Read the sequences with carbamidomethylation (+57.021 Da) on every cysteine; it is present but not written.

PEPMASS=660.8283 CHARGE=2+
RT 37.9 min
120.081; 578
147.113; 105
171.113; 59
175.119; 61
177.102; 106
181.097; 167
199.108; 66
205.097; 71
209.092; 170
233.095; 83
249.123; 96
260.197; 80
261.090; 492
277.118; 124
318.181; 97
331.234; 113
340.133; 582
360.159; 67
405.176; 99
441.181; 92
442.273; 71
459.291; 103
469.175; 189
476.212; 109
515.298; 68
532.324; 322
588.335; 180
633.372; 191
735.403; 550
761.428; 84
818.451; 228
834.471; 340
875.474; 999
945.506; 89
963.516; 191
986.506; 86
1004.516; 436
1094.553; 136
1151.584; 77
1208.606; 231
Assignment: EPMEVFEQALK
Confidence: near certain
Formula: C59H93N13O19S
Precursor error: -0.8 ppm
Explained intensity: 57%
Cleavages seen: 9 of 10
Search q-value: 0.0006
Order not fixed by the main ion series: E1-P2
Peak assignments:
120.081; 578 [imm F]
147.113; 105 [y1]
171.113; 59 [unknown]
175.119; 61 [unknown]
177.102; 106 [unknown]
181.097; 167 [unknown]
199.108; 66 [a2]
205.097; 71 [unknown]
209.092; 170 [b2-H2O]
233.095; 83 [ME-CO internal]
249.123; 96 [FE-CO internal]
260.197; 80 [y2]
261.090; 492 [ME internal]
277.118; 124 [FE internal]
318.181; 97 [unknown]
331.234; 113 [y3]
340.133; 582 [b3-H2O]
360.159; 67 [MEV internal]
405.176; 99 [FEQ internal]
441.181; 92 [unknown]
442.273; 71 [unknown]
459.291; 103 [y4]
469.175; 189 [b4-H2O]
476.212; 109 [FEQA internal]
515.298; 68 [unknown]
532.324; 322 [unknown]
588.335; 180 [y5]
633.372; 191 [unknown]
735.403; 550 [y6]
761.428; 84 [unknown]
818.451; 228 [unknown]
834.471; 340 [y7]
875.474; 999 [unknown]
945.506; 89 [y8-H2O]
963.516; 191 [y8]
986.506; 86 [unknown]
1004.516; 436 [unknown]
1094.553; 136 [y9]
1151.584; 77 [unknown]
1208.606; 231 [unknown]

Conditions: The protease used was trypsin. Spectra were recorded on Q Exactive HF using HCD fragmentation.